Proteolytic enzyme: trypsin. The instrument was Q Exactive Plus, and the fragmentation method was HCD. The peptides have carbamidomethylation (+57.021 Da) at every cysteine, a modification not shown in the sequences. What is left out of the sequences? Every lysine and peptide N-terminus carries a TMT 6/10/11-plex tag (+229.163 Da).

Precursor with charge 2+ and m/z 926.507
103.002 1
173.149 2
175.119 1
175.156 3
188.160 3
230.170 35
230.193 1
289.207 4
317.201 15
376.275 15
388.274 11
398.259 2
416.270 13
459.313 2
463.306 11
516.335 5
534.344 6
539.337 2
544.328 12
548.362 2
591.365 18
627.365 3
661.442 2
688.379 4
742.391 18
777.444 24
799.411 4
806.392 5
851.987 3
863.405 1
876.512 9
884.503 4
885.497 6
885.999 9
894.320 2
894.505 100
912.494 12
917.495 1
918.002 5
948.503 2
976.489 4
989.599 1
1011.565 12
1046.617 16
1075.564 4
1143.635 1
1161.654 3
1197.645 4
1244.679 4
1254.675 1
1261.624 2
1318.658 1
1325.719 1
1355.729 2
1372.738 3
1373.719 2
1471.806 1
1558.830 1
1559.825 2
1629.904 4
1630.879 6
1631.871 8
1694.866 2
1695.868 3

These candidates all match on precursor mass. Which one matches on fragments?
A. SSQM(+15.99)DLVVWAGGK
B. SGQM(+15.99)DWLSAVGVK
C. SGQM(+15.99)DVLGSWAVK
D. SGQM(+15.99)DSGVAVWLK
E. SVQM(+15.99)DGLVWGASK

Answer: E
b and y ions that find a matching peak: 2 for A, 2 for B, 6 for C, 2 for D and 17 for E.

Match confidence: firm, 99%
Identified fragments:
parent-CH4SO++: 894.51
intact tag: 230.17
y5: 777.44
b5-CH4SO: 742.39
y4: 591.37
y8: 1046.62
b1: 317.20
y1: 376.28
b2: 416.27
b3: 544.33
b8-CH4SO: 1011.57
b7-CH4SO: 912.49
a2: 388.27
y2: 463.31
y6: 876.51
y3: 534.34
a3: 516.34
b5: 806.39
y10-CH4SO: 1244.68
b6-CH4SO: 799.41
a1: 289.21
b7: 976.49
b8: 1075.56
b9-CH4SO: 1197.65
y9: 1161.65
y11-CH4SO: 1372.74
b4-CH4SO: 627.37
a7: 948.50
b2-H2O: 398.26
y7: 989.60
b6: 863.41
y12-CH4SO: 1471.81
y9-H2O: 1143.64
parent-H2O++: 917.50
b10: 1318.66